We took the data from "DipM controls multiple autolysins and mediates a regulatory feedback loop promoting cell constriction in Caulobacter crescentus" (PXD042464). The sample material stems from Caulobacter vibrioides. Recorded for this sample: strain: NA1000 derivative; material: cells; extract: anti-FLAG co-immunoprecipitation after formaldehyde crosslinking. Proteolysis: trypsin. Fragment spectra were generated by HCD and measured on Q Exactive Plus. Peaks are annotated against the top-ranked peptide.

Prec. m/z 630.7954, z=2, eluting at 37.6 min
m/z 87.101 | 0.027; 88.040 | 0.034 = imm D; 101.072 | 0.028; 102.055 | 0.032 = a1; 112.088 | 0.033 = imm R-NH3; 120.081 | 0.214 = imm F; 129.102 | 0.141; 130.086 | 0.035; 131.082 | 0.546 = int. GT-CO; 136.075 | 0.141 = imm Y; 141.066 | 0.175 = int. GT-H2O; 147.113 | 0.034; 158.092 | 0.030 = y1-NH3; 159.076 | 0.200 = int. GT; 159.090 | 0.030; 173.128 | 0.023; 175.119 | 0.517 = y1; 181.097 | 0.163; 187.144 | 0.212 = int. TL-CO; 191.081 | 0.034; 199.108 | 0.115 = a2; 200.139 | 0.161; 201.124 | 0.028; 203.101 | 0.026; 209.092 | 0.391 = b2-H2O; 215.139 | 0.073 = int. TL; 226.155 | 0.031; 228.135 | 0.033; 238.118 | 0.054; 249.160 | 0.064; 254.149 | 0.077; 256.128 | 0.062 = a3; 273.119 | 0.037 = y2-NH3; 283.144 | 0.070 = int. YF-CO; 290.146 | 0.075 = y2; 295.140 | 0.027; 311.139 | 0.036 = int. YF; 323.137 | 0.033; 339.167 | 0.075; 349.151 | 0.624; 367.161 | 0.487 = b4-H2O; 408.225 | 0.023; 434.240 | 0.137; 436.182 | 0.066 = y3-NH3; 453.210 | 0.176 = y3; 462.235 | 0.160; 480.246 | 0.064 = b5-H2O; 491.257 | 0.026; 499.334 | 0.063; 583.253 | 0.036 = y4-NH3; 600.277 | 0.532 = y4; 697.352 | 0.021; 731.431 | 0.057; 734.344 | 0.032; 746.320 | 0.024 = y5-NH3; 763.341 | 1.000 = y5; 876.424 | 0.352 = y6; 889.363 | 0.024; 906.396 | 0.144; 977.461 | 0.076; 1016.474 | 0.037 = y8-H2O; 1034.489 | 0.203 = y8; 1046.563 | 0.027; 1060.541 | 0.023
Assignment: EPGTLYFYDR - fairly high, 90%
Modified residues: none | Molecular formula: C59H81N13O18 | Calculated monoisotopic mass: 1259.5823 Da | Explained intensity: 70% | Cleavages seen: 7 of 9 | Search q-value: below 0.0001 | Species: Caulobacter vibrioides | Measured neutral mass: 1259.576 Da